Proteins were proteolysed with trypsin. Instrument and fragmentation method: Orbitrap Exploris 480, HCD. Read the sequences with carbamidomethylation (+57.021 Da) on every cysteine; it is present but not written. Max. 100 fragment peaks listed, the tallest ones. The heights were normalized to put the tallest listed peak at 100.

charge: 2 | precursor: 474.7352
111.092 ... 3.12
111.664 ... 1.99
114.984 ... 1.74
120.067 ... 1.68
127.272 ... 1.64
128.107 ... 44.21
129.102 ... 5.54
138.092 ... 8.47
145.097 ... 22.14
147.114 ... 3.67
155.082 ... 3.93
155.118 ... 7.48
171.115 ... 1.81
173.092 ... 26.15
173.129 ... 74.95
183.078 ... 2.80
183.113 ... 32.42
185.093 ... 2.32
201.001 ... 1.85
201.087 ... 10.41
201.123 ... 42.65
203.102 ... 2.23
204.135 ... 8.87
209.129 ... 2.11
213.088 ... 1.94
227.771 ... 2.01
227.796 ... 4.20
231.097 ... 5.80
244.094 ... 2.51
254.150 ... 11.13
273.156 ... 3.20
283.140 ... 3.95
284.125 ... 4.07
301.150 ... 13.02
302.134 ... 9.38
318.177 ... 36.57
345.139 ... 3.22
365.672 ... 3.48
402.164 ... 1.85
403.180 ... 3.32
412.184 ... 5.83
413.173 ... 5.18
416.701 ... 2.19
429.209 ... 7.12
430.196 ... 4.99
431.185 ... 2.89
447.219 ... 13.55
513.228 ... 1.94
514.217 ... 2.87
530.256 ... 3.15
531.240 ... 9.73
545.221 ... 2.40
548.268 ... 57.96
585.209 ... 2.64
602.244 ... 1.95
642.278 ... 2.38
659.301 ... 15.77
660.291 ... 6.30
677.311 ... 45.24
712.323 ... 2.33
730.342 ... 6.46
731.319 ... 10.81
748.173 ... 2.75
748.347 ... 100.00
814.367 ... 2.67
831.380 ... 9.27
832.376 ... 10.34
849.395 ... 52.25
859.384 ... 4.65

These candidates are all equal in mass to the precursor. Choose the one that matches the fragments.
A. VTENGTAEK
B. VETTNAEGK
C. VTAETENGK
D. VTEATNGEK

C, namely VTAETENGK. Matched fragment ions of the b and y series: 4 for A, 3 for B, 9 for C and 6 for D.

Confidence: very strong
Peaks accounted for: 129.102 -> y1-H2O | 145.097 -> internal TA-CO | 147.114 -> y1 | 155.082 -> internal TA-H2O | 173.092 -> internal TA | 173.129 -> a2 | 183.078 -> internal AE-H2O | 183.113 -> b2-H2O | 201.087 -> internal AE | 201.123 -> b2 | 203.102 -> internal ET-CO | 204.135 -> y2 | 213.088 -> internal ET-H2O | 231.097 -> internal ET | 244.094 -> internal EN | 254.150 -> b3-H2O | 284.125 -> internal TAE-H2O | 301.150 -> y3-NH3 | 302.134 -> internal TAE | 318.177 -> y3 | 345.139 -> internal TEN | 365.672 -> y7-H2O^2+ | 402.164 -> internal TENG | 403.180 -> internal TAET | 429.209 -> y4-H2O | 430.196 -> y4-NH3 | 447.219 -> y4 | 530.256 -> y5-H2O | 531.240 -> y5-NH3 | 548.268 -> y5 | 659.301 -> y6-H2O | 677.311 -> y6 | 730.342 -> y7-H2O | 731.319 -> y7-NH3 | 748.347 -> y7 | 831.380 -> y8-H2O | 832.376 -> y8-NH3 | 849.395 -> y8